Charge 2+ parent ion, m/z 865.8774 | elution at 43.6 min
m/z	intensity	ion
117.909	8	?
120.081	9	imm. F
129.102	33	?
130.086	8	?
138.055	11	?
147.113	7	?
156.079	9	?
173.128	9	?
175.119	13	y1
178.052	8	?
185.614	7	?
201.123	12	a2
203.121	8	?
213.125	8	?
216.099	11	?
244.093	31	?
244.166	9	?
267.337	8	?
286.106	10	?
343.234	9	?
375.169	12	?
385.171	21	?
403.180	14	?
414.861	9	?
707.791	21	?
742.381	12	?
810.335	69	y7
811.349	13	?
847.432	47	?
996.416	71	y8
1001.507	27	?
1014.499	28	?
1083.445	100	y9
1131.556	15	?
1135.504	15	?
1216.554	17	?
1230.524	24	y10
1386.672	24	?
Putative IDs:
#1 LDTGNFSWGSEC(+57.02)TTR - strong
Mods: carbamidomethylation on C12
Precursor mass error: +2.1 ppm
Explained intensity: 39%
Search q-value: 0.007
Measured neutral mass: 1729.740 Da

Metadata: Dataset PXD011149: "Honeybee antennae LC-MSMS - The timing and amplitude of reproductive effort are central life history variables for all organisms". The specimen is from Apis mellifera. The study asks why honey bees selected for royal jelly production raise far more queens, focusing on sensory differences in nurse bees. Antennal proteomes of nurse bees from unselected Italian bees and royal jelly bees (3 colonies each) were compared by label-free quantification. Enzyme: trypsin. What were the spectra measured on? Q Exactive.